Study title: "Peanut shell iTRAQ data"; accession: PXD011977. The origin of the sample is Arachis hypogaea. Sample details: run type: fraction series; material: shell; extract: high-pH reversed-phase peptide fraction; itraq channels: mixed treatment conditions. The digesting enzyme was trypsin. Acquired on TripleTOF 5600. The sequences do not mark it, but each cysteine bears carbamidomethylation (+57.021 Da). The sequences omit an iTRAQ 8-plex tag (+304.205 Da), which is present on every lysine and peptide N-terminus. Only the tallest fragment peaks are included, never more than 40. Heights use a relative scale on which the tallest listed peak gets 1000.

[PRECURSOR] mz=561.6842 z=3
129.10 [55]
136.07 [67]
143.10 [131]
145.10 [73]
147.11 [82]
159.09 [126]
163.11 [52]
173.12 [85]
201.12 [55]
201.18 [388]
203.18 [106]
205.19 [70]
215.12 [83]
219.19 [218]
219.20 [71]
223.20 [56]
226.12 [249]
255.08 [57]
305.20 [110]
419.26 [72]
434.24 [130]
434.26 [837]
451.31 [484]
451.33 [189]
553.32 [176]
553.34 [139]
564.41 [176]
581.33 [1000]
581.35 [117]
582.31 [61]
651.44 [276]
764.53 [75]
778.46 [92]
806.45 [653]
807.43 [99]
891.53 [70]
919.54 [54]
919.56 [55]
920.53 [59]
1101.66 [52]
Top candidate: EFPQLLSIK (99%)
Mods: only the fixed ones | Calculated mass: 1682.0228 Da | Precursor mass error: +4.7 ppm | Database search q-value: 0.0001 | Protein: RmlD-like substrate binding domain-containing protein (Ahy_B05g079164, A0A444Z945) | Measured neutral mass: 1682.031 Da
What each peak is: 434.26 = b1 | 451.31 = y1 | 553.32 = a2 | 564.41 = y2 | 581.33 = b2 | 651.44 = y3 | 764.53 = y4 | 806.45 = b4 | 891.53 = a5 | 919.54 = b5 | 1101.66 = b7-H2O